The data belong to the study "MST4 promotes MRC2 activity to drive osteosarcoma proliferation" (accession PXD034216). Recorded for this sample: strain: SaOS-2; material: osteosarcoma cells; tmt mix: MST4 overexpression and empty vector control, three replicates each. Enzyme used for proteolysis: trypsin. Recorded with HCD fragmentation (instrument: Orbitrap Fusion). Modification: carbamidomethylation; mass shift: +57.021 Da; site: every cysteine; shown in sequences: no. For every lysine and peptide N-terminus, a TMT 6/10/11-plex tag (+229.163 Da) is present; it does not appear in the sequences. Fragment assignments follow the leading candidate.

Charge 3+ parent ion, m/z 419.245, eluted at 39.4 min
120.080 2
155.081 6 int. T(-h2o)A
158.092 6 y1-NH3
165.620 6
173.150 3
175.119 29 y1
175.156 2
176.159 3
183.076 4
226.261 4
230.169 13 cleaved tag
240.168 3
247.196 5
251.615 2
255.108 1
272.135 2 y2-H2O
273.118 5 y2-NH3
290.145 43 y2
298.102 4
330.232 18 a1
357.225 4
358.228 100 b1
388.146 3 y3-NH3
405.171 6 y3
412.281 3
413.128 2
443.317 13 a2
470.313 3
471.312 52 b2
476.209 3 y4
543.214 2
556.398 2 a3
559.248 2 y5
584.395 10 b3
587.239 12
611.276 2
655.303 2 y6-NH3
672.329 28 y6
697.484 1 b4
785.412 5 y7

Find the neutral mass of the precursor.
The m/z less the proton mass (1.00728), all multiplied by 3, is 1254.713 Da.

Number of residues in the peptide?
The peptide has 9 residues.

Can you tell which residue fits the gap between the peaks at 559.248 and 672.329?
The gap equals 113.081 and corresponds to leucine or isoleucine (L/I), which has a residue mass of 113.084.

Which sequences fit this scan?
1. QLLLT(-h2o)ADDR: 90%

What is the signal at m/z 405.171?
At m/z 405.171: y3, corresponding to the last 3 residues (DDR), charge 1+.

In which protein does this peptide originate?
Fructose-bisphosphate aldolase A (ALDOA, P04075), residues 61 to 69.

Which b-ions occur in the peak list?
b1, b2, b3 and b4.